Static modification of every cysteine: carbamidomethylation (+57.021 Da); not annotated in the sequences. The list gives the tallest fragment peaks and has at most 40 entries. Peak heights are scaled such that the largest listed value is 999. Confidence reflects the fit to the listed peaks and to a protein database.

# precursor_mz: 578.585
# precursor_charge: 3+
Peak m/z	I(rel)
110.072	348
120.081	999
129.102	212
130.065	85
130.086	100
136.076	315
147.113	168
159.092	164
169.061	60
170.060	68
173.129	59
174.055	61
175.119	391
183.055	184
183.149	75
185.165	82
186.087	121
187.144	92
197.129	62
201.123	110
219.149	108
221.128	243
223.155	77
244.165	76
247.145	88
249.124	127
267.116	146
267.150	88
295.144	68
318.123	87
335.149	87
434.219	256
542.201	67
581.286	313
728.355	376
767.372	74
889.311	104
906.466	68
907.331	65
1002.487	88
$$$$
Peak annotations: 175.119 -> y1; 335.149 -> y2; 434.219 -> y3; 581.286 -> y4; 728.355 -> y5; 542.201 -> b4; 907.331 -> b7; 318.123 -> y2-NH3; 889.311 -> b7-H2O; 219.149 -> internal-VF-CO; 247.145 -> internal-VF; 267.150 -> internal-FF-CO; 295.144 -> internal-FF; 110.072 -> Imm-H; 120.081 -> Imm-F; 136.076 -> Imm-Y
Interpretation: M(ox)QHEYDSVFFVCR
Est. probability: 95%
Close rivals: MQH(ox)EYDSVFFVCR, probability 5%
Bonds covered: 7 of 12
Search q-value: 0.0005
Protein's organism: Spodoptera frugiperda

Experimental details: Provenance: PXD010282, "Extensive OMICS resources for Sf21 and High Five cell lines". Organisms in this study: Spodoptera frugiperda and Trichoplusia ni. The sample: strain: Sf21; material: cells; extract: tryptic peptides, high pH reversed-phase prefractionated; method: MaxQuant Andromeda peak list, HCD FTMS. Protein cleavage by trypsin. Peaks come from MaxQuant's processed lists, in which most multiply charged fragments are given as 1+.